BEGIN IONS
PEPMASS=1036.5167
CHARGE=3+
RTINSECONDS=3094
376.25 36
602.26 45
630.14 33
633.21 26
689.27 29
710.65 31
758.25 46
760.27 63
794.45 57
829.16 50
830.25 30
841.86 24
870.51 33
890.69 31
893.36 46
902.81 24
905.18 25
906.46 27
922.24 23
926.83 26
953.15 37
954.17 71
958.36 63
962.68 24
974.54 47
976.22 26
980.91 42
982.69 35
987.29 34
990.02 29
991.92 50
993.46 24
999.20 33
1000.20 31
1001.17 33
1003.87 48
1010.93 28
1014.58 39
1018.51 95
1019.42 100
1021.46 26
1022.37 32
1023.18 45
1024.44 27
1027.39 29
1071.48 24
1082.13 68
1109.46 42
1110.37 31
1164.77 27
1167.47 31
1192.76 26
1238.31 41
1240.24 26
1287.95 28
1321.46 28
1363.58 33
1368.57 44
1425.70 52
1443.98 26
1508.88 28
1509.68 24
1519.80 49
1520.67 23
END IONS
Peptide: [TMT6plex]-AAQFFVESPDVVYGPEAIEAQYEYR, 99%
Modified residues: a TMT 6/10/11-plex tag on the N-terminus | Precursor error: +5.0 ppm | Backbone bonds with an ion: 12 of 24 | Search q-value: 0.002 | Protein: Inositol-3-phosphate synthase 1 (ISYNA1, Q9NPH2) | Position in protein: 4-28 | Precursor neutral mass: 3106.528 Da | Peptide ends: one end was not made by the enzyme
Marked peaks: y4 (630.14), y5 (758.25), y6 (829.16), y7 (958.36), y8 (1071.48), y11 (1368.57), y12 (1425.70), b5 (794.45), b6 (893.36), b7 (1022.37), b8 (1109.46), b12 (1519.80), b12(2+) (760.27), b13(2+) (841.86), b14(2+) (870.51), b17(2+) (1019.42), b16-18(2+) (974.54), b10 or b22(2+) (1321.46), y6 isotope (830.25), b8 isotope (1110.37), b12 isotope (1520.67)

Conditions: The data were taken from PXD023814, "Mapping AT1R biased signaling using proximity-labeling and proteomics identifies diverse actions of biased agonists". The sample was taken from Homo sapiens. Conditions of this sample: material: cells (streptavidin-enriched proximity-labeled proteins); genotype: doxycycline-inducible AT1R-APEX overexpression; extract: biotin-streptavidin enrichment; method: TMT multiplexed labeling, Orbitrap. The sample was digested using trypsin. Ion dissociation was performed by CID. Fragment m/z values are accurate only to about 0.5.